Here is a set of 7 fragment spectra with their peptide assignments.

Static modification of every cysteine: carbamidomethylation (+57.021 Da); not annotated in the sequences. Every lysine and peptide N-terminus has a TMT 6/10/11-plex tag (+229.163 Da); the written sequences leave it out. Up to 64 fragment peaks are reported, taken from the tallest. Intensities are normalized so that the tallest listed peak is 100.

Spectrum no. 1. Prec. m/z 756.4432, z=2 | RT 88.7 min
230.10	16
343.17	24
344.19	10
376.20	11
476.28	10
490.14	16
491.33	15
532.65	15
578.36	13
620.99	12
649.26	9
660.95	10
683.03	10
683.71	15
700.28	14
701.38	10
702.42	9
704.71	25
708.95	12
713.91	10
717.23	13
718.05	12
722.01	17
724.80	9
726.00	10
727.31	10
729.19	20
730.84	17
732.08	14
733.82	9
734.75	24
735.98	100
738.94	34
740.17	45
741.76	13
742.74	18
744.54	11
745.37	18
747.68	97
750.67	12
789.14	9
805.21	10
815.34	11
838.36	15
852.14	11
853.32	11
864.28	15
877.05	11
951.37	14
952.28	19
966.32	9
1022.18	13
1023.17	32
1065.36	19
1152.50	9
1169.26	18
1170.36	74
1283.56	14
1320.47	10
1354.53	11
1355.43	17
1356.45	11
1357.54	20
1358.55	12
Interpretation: LFGTFGVISSVR
Estimated probability: 99%
Could also be: nothing close
Mods: only the fixed ones
Marked peaks:
230.10	16	?
343.17	24	b1
344.19	10	?
376.20	11	?
476.28	10	?
490.14	16	b2
491.33	15	?
532.65	15	?
578.36	13	?
620.99	12	?
649.26	9	?
660.95	10	?
683.03	10	?
683.71	15	?
700.28	14	y7-NH3
701.38	10	?
702.42	9	?
704.71	25	?
708.95	12	?
713.91	10	?
717.23	13	y7
718.05	12	?
722.01	17	?
724.80	9	?
726.00	10	?
727.31	10	?
729.19	20	?
730.84	17	?
732.08	14	?
733.82	9	?
734.75	24	?
735.98	100	?
738.94	34	?
740.17	45	?
741.76	13	?
742.74	18	?
744.54	11	?
745.37	18	?
747.68	97	prec-H2O^2
750.67	12	?
789.14	9	?
805.21	10	?
815.34	11	?
838.36	15	?
852.14	11	b6
853.32	11	?
864.28	15	y8
877.05	11	?
951.37	14	b7
952.28	19	?
966.32	9	?
1022.18	13	?
1023.17	32	?
1065.36	19	?
1152.50	9	?
1169.26	18	?
1170.36	74	?
1283.56	14	?
1320.47	10	?
1354.53	11	?
1355.43	17	?
1356.45	11	?
1357.54	20	?
1358.55	12	?

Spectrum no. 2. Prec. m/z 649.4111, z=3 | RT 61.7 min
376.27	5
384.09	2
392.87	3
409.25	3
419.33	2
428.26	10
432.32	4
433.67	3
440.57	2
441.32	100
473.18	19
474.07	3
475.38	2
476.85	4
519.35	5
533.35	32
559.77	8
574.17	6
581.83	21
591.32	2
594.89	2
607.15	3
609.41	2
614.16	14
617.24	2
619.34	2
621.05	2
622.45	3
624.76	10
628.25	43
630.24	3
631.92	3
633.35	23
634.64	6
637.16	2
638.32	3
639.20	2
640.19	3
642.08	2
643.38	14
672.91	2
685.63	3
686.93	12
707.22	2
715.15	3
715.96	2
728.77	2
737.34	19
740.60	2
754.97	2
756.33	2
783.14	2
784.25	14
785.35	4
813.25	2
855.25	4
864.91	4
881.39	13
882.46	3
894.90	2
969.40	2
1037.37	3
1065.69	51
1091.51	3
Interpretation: RVQLEPLPPLTPK
Estimated probability: 99%
Could also be: nothing close
Mods: only the fixed ones
Protein: Terminal uridylyltransferase 7 (Tut7, Q5BLK4)
Marked peaks:
376.27	5	y1
384.09	2	?
392.87	3	?
409.25	3	?
419.33	2	?
428.26	10	b5^2
432.32	4	?
433.67	3	?
440.57	2	?
441.32	100	y6^2
473.18	19	y2
474.07	3	y2 13C
475.38	2	?
476.85	4	b6^2
519.35	5	?
533.35	32	b7^2
559.77	8	?
574.17	6	y3
581.83	21	b8^2
591.32	2	?
594.89	2	?
607.15	3	?
609.41	2	?
614.16	14	?
617.24	2	?
619.34	2	?
621.05	2	?
622.45	3	?
624.76	10	?
628.25	43	?
630.24	3	b9^2
631.92	3	?
633.35	23	?
634.64	6	?
637.16	2	?
638.32	3	?
639.20	2	?
640.19	3	?
642.08	2	?
643.38	14	prec-H2O^3
672.91	2	?
685.63	3	?
686.93	12	b10^2
707.22	2	?
715.15	3	?
715.96	2	?
728.77	2	?
737.34	19	b11^2
740.60	2	?
754.97	2	?
756.33	2	?
783.14	2	?
784.25	14	y5
785.35	4	y5 13C
813.25	2	?
855.25	4	b5
864.91	4	?
881.39	13	y6
882.46	3	y6 13C
894.90	2	?
969.40	2	?
1037.37	3	?
1065.69	51	b7
1091.51	3	y8

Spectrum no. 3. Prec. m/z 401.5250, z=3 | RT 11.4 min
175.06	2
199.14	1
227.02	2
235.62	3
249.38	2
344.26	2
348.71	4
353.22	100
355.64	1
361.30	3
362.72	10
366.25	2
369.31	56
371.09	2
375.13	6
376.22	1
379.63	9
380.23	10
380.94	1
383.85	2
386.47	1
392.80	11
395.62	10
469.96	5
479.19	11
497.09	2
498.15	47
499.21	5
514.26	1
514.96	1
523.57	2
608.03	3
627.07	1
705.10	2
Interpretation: MHPEGCSR
Estimated probability: 95%
Could also be: nothing close
Mods: only the fixed ones
Protein: Microtubule cross-linking factor 3 (Mtcl3, Q6NZL0)
Marked peaks:
175.06	2	?
199.14	1	?
227.02	2	?
235.62	3	?
249.38	2	?
344.26	2	?
348.71	4	?
353.22	100	y6^2
355.64	1	?
361.30	3	b1
362.72	10	b4^2
366.25	2	?
369.31	56	?
371.09	2	?
375.13	6	?
376.22	1	?
379.63	9	?
380.23	10	?
380.94	1	?
383.85	2	?
386.47	1	?
392.80	11	?
395.62	10	prec-H2O^3
469.96	5	?
479.19	11	y4
497.09	2	?
498.15	47	b2
499.21	5	b2 13C
514.26	1	?
514.96	1	?
523.57	2	?
608.03	3	y5
627.07	1	?
705.10	2	y6

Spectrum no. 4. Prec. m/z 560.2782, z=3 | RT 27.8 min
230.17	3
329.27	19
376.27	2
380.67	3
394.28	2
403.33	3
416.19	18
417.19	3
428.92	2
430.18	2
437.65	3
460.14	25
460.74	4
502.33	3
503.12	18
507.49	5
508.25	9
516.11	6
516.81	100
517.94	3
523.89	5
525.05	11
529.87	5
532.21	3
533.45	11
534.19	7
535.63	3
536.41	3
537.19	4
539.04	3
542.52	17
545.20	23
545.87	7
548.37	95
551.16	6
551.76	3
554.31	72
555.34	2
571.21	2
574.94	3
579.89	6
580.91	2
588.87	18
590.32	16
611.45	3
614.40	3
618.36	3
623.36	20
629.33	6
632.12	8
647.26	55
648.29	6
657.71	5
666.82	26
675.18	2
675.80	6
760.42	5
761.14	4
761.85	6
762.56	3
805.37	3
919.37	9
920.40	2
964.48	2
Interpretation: STGDSQNLGSSSPGR
Estimated probability: 99%
Could also be: nothing close
Mods: only the fixed ones
Protein: Growth arrest-specific protein 7 (Gas7, Q60780)
Marked peaks:
230.17	3	?
329.27	19	y3
376.27	2	?
380.67	3	y8^2
394.28	2	?
403.33	3	?
416.19	18	y4
417.19	3	y4 13C
428.92	2	?
430.18	2	?
437.65	3	y9^2
460.14	25	b7^2
460.74	4	?
502.33	3	?
503.12	18	y5
507.49	5	?
508.25	9	b8-H2O^2 or b8-NH3^2
516.11	6	?
516.81	100	b8^2
517.94	3	?
523.89	5	?
525.05	11	?
529.87	5	?
532.21	3	?
533.45	11	?
534.19	7	?
535.63	3	?
536.41	3	?
537.19	4	?
539.04	3	?
542.52	17	?
545.20	23	y11^2 or b9^2
545.87	7	?
548.37	95	?
551.16	6	?
551.76	3	?
554.31	72	prec-H2O^3
555.34	2	?
571.21	2	?
574.94	3	?
579.89	6	?
580.91	2	?
588.87	18	b10^2
590.32	16	y6 or b4
611.45	3	?
614.40	3	?
618.36	3	?
623.36	20	b11-H2O^2
629.33	6	?
632.12	8	b11^2
647.26	55	y7
648.29	6	y7 13C
657.71	5	?
666.82	26	b12-H2O^2
675.18	2	?
675.80	6	?
760.42	5	y8
761.14	4	?
761.85	6	?
762.56	3	?
805.37	3	b6
919.37	9	b7
920.40	2	b7 13C
964.48	2	?

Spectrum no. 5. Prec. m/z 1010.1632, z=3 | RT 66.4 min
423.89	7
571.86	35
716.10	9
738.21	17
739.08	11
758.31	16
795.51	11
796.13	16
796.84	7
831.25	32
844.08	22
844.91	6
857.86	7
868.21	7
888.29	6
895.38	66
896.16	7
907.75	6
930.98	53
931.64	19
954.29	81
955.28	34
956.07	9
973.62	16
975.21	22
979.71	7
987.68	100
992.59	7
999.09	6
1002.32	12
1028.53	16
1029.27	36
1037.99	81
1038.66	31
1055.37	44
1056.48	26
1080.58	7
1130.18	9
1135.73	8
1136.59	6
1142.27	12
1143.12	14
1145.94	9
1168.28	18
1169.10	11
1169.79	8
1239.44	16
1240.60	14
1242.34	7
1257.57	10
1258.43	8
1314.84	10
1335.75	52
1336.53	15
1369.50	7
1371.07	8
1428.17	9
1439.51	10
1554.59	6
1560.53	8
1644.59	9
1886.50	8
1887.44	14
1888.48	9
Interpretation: TGEQAQGTQGQGSALQDPECFAHLLR
Estimated probability: 90%
Could also be: nothing close
Mods: only the fixed ones
Protein: Menin (Men1, O88559)
Marked peaks:
423.89	7	?
571.86	35	y9^2 or y15^3
716.10	9	?
738.21	17	?
739.08	11	?
758.31	16	?
795.51	11	y22^3
796.13	16	?
796.84	7	?
831.25	32	?
844.08	22	?
844.91	6	?
857.86	7	y15^2
868.21	7	?
888.29	6	?
895.38	66	?
896.16	7	?
907.75	6	?
930.98	53	?
931.64	19	?
954.29	81	?
955.28	34	?
956.07	9	?
973.62	16	?
975.21	22	?
979.71	7	?
987.68	100	?
992.59	7	b18^2
999.09	6	?
1002.32	12	b8
1028.53	16	y8-NH3
1029.27	36	?
1037.99	81	?
1038.66	31	?
1055.37	44	?
1056.48	26	?
1080.58	7	?
1130.18	9	?
1135.73	8	?
1136.59	6	?
1142.27	12	?
1143.12	14	?
1145.94	9	?
1168.28	18	?
1169.10	11	?
1169.79	8	?
1239.44	16	?
1240.60	14	?
1242.34	7	?
1257.57	10	y10
1258.43	8	y10 13C
1314.84	10	b23^2
1335.75	52	?
1336.53	15	?
1369.50	7	?
1371.07	8	b24^2
1428.17	9	b25^2
1439.51	10	?
1554.59	6	?
1560.53	8	?
1644.59	9	?
1886.50	8	?
1887.44	14	?
1888.48	9	?

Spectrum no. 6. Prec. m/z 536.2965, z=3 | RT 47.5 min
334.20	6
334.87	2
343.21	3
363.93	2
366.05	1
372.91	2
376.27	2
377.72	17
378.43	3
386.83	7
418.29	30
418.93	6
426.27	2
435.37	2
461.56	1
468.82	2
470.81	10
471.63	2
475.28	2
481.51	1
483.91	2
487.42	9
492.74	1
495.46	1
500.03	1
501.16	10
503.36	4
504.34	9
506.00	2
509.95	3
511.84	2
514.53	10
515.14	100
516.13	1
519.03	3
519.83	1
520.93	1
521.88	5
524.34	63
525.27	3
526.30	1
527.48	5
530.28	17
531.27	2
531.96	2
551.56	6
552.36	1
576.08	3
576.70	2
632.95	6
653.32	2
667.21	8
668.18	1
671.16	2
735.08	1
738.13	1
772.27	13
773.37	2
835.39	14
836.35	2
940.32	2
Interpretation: EPAGSTPAPQVPAR
Estimated probability: 99%
Could also be: nothing close
Mods: only the fixed ones
Protein: Neuronal tyrosine-phosphorylated phosphoinositide-3-kinase adapter 1 (Nyap1, Q6PFX7)
Marked peaks:
334.20	6	y6^2
334.87	2	?
343.21	3	y3
363.93	2	?
366.05	1	?
372.91	2	?
376.27	2	?
377.72	17	?
378.43	3	?
386.83	7	?
418.29	30	y8^2
418.93	6	?
426.27	2	?
435.37	2	b7^2
461.56	1	?
468.82	2	?
470.81	10	b8^2
471.63	2	?
475.28	2	?
481.51	1	?
483.91	2	?
487.42	9	?
492.74	1	?
495.46	1	?
500.03	1	?
501.16	10	?
503.36	4	?
504.34	9	?
506.00	2	?
509.95	3	?
511.84	2	?
514.53	10	?
515.14	100	?
516.13	1	?
519.03	3	?
519.83	1	?
520.93	1	?
521.88	5	?
524.34	63	?
525.27	3	?
526.30	1	?
527.48	5	?
530.28	17	prec-H2O^3
531.27	2	?
531.96	2	?
551.56	6	?
552.36	1	?
576.08	3	?
576.70	2	?
632.95	6	b11^2
653.32	2	b5-H2O
667.21	8	y6
668.18	1	y6 13C
671.16	2	?
735.08	1	?
738.13	1	?
772.27	13	b6
773.37	2	b6 13C
835.39	14	y8
836.35	2	y8 13C
940.32	2	?

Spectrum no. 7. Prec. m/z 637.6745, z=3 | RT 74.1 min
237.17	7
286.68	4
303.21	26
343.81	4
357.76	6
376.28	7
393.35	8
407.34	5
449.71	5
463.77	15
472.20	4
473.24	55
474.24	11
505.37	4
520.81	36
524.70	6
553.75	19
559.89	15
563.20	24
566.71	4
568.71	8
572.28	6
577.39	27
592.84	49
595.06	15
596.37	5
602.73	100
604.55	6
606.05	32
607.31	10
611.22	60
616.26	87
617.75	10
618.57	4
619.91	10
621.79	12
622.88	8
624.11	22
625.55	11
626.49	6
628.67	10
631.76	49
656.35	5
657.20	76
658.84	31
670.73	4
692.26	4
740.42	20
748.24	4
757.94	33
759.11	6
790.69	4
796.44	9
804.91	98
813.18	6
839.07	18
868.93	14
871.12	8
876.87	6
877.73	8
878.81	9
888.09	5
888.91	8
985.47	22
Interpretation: RAPCVLNIYYEQR
Estimated probability: 99%
Could also be: nothing close
Mods: only the fixed ones
Protein: Ubiquinone biosynthesis protein COQ4 homolog, mitochondrial (Coq4, Q8BGB8)
Marked peaks:
237.17	7	?
286.68	4	?
303.21	26	y2
343.81	4	?
357.76	6	b4^2
376.28	7	?
393.35	8	?
407.34	5	b5^2
449.71	5	?
463.77	15	b6^2
472.20	4	?
473.24	55	?
474.24	11	?
505.37	4	?
520.81	36	b7^2
524.70	6	?
553.75	19	?
559.89	15	?
563.20	24	?
566.71	4	?
568.71	8	?
572.28	6	?
577.39	27	b8^2
592.84	49	?
595.06	15	y4
596.37	5	?
602.73	100	?
604.55	6	?
606.05	32	?
607.31	10	?
611.22	60	?
616.26	87	?
617.75	10	?
618.57	4	?
619.91	10	?
621.79	12	?
622.88	8	?
624.11	22	?
625.55	11	?
626.49	6	?
628.67	10	?
631.76	49	prec-H2O^3
656.35	5	?
657.20	76	?
658.84	31	b9^2
670.73	4	?
692.26	4	?
740.42	20	b10^2
748.24	4	?
757.94	33	?
759.11	6	?
790.69	4	?
796.44	9	?
804.91	98	b11^2
813.18	6	?
839.07	18	?
868.93	14	b12^2
871.12	8	y6
876.87	6	?
877.73	8	?
878.81	9	?
888.09	5	?
888.91	8	?
985.47	22	y7

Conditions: organism=Mus musculus. For digestion, trypsin was used. Precursor fragmentation: CID. Fragments were measured at unit resolution, so match them within 0.5 m/z.